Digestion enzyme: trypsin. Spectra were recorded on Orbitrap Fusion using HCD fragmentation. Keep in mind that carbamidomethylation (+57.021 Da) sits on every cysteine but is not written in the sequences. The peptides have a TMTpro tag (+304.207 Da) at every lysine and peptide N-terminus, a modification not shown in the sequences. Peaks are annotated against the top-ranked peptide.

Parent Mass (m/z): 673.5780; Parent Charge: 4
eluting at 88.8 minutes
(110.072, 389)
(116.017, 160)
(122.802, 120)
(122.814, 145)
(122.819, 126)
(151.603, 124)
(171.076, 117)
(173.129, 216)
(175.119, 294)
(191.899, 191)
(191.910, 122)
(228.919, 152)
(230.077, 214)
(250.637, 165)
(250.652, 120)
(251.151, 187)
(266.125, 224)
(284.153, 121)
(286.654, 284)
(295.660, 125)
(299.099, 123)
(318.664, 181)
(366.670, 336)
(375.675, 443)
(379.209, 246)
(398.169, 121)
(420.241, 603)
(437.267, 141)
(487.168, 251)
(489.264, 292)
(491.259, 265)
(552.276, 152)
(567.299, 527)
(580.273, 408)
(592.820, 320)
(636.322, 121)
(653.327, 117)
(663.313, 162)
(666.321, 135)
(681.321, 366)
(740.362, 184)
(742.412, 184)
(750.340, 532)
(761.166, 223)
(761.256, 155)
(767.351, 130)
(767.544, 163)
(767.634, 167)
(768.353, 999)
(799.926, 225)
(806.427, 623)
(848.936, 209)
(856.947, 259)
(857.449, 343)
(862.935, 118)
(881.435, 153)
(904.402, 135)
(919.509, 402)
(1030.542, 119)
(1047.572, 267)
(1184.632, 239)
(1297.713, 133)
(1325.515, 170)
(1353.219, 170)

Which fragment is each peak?
- b4, 768.353
- y8-H3PO4, 806.427
- b1, 420.241
- b4-H2O, 750.340
- y5, 567.299
- b2, 580.273
- y9-H3PO4, 919.509
- immonium H, 110.072
- b3, 681.321
- y16-H3PO4++ isotope, 857.449
- y11-H3PO4++, 592.820
- y1, 175.119
- y10-H3PO4, 1047.572
- y16-H3PO4++, 856.947
- internal-LHQ, 379.209
- y11-H3PO4, 1184.632
- y15-H3PO4++, 799.926
- internal-HQ, 266.125
- internal-ND, 230.077
- internal-LH, 251.151
- y14-H3PO4++, 742.412
- y6-H3PO4++, 318.664
- b3-H2O, 663.313
- b5, 881.435
- a2, 552.276
- y8, 904.402
- y12-H3PO4, 1297.713
- y6-H3PO4, 636.322
- y5++, 284.153
- a3, 653.327

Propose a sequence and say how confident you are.
DCTSINDSVLHQIGIS[+79.9663]PTGHR (secure, 99%)